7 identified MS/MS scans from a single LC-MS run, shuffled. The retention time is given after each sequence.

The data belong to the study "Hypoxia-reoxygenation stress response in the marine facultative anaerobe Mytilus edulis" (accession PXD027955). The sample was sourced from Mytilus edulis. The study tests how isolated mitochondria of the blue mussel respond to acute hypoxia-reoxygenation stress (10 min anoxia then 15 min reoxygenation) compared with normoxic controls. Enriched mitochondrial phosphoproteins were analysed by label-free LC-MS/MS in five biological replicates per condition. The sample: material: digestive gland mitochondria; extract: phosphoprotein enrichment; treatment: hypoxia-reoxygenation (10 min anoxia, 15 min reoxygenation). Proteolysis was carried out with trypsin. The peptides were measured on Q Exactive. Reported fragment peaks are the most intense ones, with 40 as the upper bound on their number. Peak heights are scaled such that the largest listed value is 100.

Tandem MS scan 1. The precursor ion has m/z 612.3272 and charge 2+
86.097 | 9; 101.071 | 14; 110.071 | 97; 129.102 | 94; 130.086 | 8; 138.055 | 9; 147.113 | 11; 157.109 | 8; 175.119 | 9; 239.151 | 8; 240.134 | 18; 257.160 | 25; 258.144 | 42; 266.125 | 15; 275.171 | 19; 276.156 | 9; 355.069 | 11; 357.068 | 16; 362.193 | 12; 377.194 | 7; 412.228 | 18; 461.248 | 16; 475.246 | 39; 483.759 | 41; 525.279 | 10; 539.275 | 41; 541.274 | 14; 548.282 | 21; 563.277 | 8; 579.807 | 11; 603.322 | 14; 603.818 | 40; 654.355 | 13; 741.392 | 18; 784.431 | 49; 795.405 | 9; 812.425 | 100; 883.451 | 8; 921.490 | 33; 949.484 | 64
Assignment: RAPSELSAHQK - 99%
Explained peaks:
86.097 | 9 "L/I immonium"; 101.071 | 14 "Q immonium"; 110.071 | 97 "H immonium"; 129.102 | 94 "y1-H2O"; 130.086 | 8 "y1-NH3"; 138.055 | 9 "unknown"; 147.113 | 11 "y1"; 157.109 | 8 "unknown"; 175.119 | 9 "unknown"; 239.151 | 8 "unknown"; 240.134 | 18 "unknown"; 257.160 | 25 "y2-H2O"; 258.144 | 42 "y2-NH3"; 266.125 | 15 "int(HQ)"; 275.171 | 19 "y2"; 276.156 | 9 "unknown"; 355.069 | 11 "unknown"; 357.068 | 16 "unknown"; 362.193 | 12 "b7-H2O^2"; 377.194 | 7 "unknown"; 412.228 | 18 "b4"; 461.248 | 16 "unknown"; 475.246 | 39 "b9^2"; 483.759 | 41 "unknown"; 525.279 | 10 "unknown"; 539.275 | 41 "b10^2"; 541.274 | 14 "b5"; 548.282 | 21 "unknown"; 563.277 | 8 "unknown"; 579.807 | 11 "unknown"; 603.322 | 14 "p-H2O^2"; 603.818 | 40 "p-NH3^2"; 654.355 | 13 "b6"; 741.392 | 18 "b7"; 784.431 | 49 "a8"; 795.405 | 9 "b8-NH3"; 812.425 | 100 "b8"; 883.451 | 8 "unknown"; 921.490 | 33 "a9"; 949.484 | 64 "b9"
Eluted at 11.6 min

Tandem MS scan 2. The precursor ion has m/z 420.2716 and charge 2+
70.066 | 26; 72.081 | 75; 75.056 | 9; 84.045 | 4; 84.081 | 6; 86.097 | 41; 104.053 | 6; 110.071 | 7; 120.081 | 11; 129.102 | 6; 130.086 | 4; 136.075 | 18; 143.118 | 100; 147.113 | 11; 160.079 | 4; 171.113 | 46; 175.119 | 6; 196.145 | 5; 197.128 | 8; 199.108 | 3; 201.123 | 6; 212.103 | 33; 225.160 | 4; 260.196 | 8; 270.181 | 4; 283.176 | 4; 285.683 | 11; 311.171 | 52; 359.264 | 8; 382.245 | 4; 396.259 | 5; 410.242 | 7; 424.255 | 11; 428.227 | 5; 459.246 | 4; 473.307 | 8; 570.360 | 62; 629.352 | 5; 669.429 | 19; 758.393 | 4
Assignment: GIVPNVLK - 99%
Explained peaks:
70.066 | 26 "P immonium"; 72.081 | 75 "V immonium"; 75.056 | 9 "unknown"; 84.045 | 4 "unknown"; 84.081 | 6 "K-NH3 immonium"; 86.097 | 41 "L/I immonium"; 104.053 | 6 "unknown"; 110.071 | 7 "unknown"; 120.081 | 11 "unknown"; 129.102 | 6 "y1-H2O"; 130.086 | 4 "y1-NH3"; 136.075 | 18 "unknown"; 143.118 | 100 "a2"; 147.113 | 11 "y1"; 160.079 | 4 "unknown"; 171.113 | 46 "b2"; 175.119 | 6 "unknown"; 196.145 | 5 "unknown"; 197.128 | 8 "int(VP)"; 199.108 | 3 "unknown"; 201.123 | 6 "unknown"; 212.103 | 33 "int(PN)"; 225.160 | 4 "unknown"; 260.196 | 8 "y2"; 270.181 | 4 "b3"; 283.176 | 4 "unknown"; 285.683 | 11 "y5^2"; 311.171 | 52 "int(VPN)"; 359.264 | 8 "y3"; 382.245 | 4 "unknown"; 396.259 | 5 "unknown"; 410.242 | 7 "int(VPNV)"; 424.255 | 11 "int(IVPN)"; 428.227 | 5 "unknown"; 459.246 | 4 "unknown"; 473.307 | 8 "y4"; 570.360 | 62 "y5"; 629.352 | 5 "unknown"; 669.429 | 19 "y6"; 758.393 | 4 "unknown"
Eluted at 69.8 min

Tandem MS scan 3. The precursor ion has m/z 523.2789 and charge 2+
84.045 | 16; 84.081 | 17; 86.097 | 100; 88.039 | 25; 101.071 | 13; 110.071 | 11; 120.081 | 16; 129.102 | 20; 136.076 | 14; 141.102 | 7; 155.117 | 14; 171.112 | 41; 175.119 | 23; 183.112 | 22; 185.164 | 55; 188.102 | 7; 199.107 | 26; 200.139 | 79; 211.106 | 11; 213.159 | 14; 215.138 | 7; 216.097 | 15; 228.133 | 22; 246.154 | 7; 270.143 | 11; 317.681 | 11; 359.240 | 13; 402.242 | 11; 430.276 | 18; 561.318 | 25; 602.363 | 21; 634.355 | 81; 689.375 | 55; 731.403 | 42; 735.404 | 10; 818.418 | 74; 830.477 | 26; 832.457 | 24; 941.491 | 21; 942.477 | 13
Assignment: NLEQMALAR - 99%
Explained peaks:
84.045 | 16 "E-H2O immonium"; 84.081 | 17 "unknown"; 86.097 | 100 "L/I immonium"; 88.039 | 25 "unknown"; 101.071 | 13 "Q immonium"; 110.071 | 11 "unknown"; 120.081 | 16 "unknown"; 129.102 | 20 "unknown"; 136.076 | 14 "unknown"; 141.102 | 7 "unknown"; 155.117 | 14 "unknown"; 171.112 | 41 "unknown"; 175.119 | 23 "y1"; 183.112 | 22 "unknown"; 185.164 | 55 "unknown"; 188.102 | 7 "unknown"; 199.107 | 26 "unknown"; 200.139 | 79 "a2"; 211.106 | 11 "b2-NH3"; 213.159 | 14 "unknown"; 215.138 | 7 "unknown"; 216.097 | 15 "unknown"; 228.133 | 22 "b2"; 246.154 | 7 "y2"; 270.143 | 11 "unknown"; 317.681 | 11 "unknown"; 359.240 | 13 "y3"; 402.242 | 11 "unknown"; 430.276 | 18 "y4"; 561.318 | 25 "y5"; 602.363 | 21 "unknown"; 634.355 | 81 "unknown"; 689.375 | 55 "y6"; 731.403 | 42 "unknown"; 735.404 | 10 "unknown"; 818.418 | 74 "y7"; 830.477 | 26 "unknown"; 832.457 | 24 "unknown"; 941.491 | 21 "unknown"; 942.477 | 13 "unknown"
Eluted at 67.6 min

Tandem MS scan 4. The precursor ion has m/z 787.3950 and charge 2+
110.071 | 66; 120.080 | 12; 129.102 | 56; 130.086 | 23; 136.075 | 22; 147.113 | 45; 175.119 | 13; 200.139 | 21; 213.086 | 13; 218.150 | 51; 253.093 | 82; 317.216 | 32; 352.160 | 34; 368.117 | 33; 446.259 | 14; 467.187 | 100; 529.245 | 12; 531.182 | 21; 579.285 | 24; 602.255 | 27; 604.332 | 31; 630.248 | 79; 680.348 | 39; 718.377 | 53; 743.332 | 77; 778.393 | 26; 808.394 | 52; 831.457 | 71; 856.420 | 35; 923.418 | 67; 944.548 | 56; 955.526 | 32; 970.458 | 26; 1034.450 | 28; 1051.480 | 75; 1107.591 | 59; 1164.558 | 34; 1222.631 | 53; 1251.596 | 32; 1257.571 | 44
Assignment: VDHDYILNSAEVAK - 99%
Explained peaks:
110.071 | 66 "H immonium"; 120.080 | 12 "unknown"; 129.102 | 56 "y1-H2O"; 130.086 | 23 "y1-NH3"; 136.075 | 22 "Y immonium"; 147.113 | 45 "y1"; 175.119 | 13 "unknown"; 200.139 | 21 "y2-H2O"; 213.086 | 13 "unknown"; 218.150 | 51 "y2"; 253.093 | 82 "int(DH)"; 317.216 | 32 "y3"; 352.160 | 34 "b3"; 368.117 | 33 "int(DHD)"; 446.259 | 14 "y4"; 467.187 | 100 "b4"; 529.245 | 12 "b9^2"; 531.182 | 21 "int(DHDY)"; 579.285 | 24 "unknown"; 602.255 | 27 "a5"; 604.332 | 31 "y6"; 630.248 | 79 "b5"; 680.348 | 39 "y12^2"; 718.377 | 53 "y7"; 743.332 | 77 "b6"; 778.393 | 26 "p-H2O^2"; 808.394 | 52 "unknown"; 831.457 | 71 "y8"; 856.420 | 35 "b7"; 923.418 | 67 "unknown"; 944.548 | 56 "y9"; 955.526 | 32 "unknown"; 970.458 | 26 "b8"; 1034.450 | 28 "unknown"; 1051.480 | 75 "unknown"; 1107.591 | 59 "y10"; 1164.558 | 34 "unknown"; 1222.631 | 53 "y11"; 1251.596 | 32 "unknown"; 1257.571 | 44 "b11"
Eluted at 66.2 min

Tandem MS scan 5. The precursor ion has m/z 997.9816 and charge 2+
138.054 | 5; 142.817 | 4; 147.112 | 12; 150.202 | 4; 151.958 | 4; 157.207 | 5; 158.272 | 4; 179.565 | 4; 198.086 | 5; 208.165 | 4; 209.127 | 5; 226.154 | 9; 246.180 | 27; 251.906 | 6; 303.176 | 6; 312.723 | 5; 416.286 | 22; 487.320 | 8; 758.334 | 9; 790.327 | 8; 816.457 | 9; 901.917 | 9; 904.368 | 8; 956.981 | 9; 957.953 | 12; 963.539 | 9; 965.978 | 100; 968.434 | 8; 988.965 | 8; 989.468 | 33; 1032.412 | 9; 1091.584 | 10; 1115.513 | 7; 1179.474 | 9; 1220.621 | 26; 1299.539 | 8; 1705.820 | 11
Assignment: KPGM[+15.9949]TEDEQFNTNAGIVK - 99%
Explained peaks:
138.054 | 5 "unknown"; 142.817 | 4 "unknown"; 147.112 | 12 "y1"; 150.202 | 4 "unknown"; 151.958 | 4 "unknown"; 157.207 | 5 "unknown"; 158.272 | 4 "unknown"; 179.565 | 4 "unknown"; 198.086 | 5 "unknown"; 208.165 | 4 "unknown"; 209.127 | 5 "b2-NH3"; 226.154 | 9 "b2"; 246.180 | 27 "y2"; 251.906 | 6 "unknown"; 303.176 | 6 "unknown"; 312.723 | 5 "unknown"; 416.286 | 22 "y4"; 487.320 | 8 "y5"; 758.334 | 9 "unknown"; 790.327 | 8 "b14^2"; 816.457 | 9 "y8"; 901.917 | 9 "unknown"; 904.368 | 8 "b8"; 956.981 | 9 "unknown"; 957.953 | 12 "unknown"; 963.539 | 9 "unknown"; 965.978 | 100 "p-CH4SO^2"; 968.434 | 8 "b9-CH4SO"; 988.965 | 8 "p-H2O^2"; 989.468 | 33 "p-NH3^2"; 1032.412 | 9 "unknown"; 1091.584 | 10 "y10"; 1115.513 | 7 "unknown"; 1179.474 | 9 "unknown"; 1220.621 | 26 "y11"; 1299.539 | 8 "unknown"; 1705.820 | 11 "unknown"
Eluted at 49.7 min

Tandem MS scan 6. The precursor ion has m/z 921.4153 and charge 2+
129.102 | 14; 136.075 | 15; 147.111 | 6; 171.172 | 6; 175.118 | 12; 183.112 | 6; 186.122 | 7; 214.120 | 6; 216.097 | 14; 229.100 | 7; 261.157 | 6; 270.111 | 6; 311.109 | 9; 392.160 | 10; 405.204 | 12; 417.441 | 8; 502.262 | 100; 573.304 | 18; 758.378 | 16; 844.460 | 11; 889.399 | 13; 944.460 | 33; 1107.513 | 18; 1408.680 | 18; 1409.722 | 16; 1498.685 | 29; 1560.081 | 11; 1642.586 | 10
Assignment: TNQPMYYWGGAAPGSNK - 99%
Explained peaks:
129.102 | 14 "y1-H2O"; 136.075 | 15 "Y immonium"; 147.111 | 6 "y1"; 171.172 | 6 "unknown"; 175.118 | 12 "unknown"; 183.112 | 6 "unknown"; 186.122 | 7 "unknown"; 214.120 | 6 "unknown"; 216.097 | 14 "b2"; 229.100 | 7 "int(PM)"; 261.157 | 6 "y2"; 270.111 | 6 "unknown"; 311.109 | 9 "unknown"; 392.160 | 10 "unknown"; 405.204 | 12 "y4"; 417.441 | 8 "unknown"; 502.262 | 100 "y5"; 573.304 | 18 "y6"; 758.378 | 16 "y9"; 844.460 | 11 "unknown"; 889.399 | 13 "unknown"; 944.460 | 33 "y10"; 1107.513 | 18 "y11"; 1408.680 | 18 "unknown"; 1409.722 | 16 "unknown"; 1498.685 | 29 "y14"; 1560.081 | 11 "unknown"; 1642.586 | 10 "unknown"
Eluted at 78.7 min

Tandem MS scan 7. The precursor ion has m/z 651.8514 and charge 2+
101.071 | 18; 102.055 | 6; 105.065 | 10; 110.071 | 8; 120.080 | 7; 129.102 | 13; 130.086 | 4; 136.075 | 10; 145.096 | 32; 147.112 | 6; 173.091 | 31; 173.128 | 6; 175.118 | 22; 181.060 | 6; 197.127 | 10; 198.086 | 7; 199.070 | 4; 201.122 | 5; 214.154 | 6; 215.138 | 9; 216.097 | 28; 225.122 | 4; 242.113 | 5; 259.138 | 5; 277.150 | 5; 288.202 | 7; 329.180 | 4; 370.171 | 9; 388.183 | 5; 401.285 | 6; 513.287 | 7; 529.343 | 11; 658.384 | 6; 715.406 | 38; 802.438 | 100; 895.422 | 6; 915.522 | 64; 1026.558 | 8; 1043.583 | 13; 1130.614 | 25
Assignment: TASQLSGEQLIR - 99%
Explained peaks:
101.071 | 18 "Q immonium"; 102.055 | 6 "E immonium"; 105.065 | 10 "unknown"; 110.071 | 8 "unknown"; 120.080 | 7 "unknown"; 129.102 | 13 "unknown"; 130.086 | 4 "unknown"; 136.075 | 10 "unknown"; 145.096 | 32 "a2"; 147.112 | 6 "unknown"; 173.091 | 31 "b2"; 173.128 | 6 "int(LS-CO)"; 175.118 | 22 "y1"; 181.060 | 6 "unknown"; 197.127 | 10 "unknown"; 198.086 | 7 "int(SQ-H2O)"; 199.070 | 4 "unknown"; 201.122 | 5 "int(LS)"; 214.154 | 6 "unknown"; 215.138 | 9 "unknown"; 216.097 | 28 "int(SQ)"; 225.122 | 4 "unknown"; 242.113 | 5 "b3-H2O"; 259.138 | 5 "unknown"; 277.150 | 5 "unknown"; 288.202 | 7 "y2"; 329.180 | 4 "int(SQL)"; 370.171 | 9 "b4-H2O"; 388.183 | 5 "b4"; 401.285 | 6 "y3"; 513.287 | 7 "y9-H2O^2"; 529.343 | 11 "y4"; 658.384 | 6 "y5"; 715.406 | 38 "y6"; 802.438 | 100 "y7"; 895.422 | 6 "unknown"; 915.522 | 64 "y8"; 1026.558 | 8 "y9-NH3"; 1043.583 | 13 "y9"; 1130.614 | 25 "y10"
Eluted at 59.2 min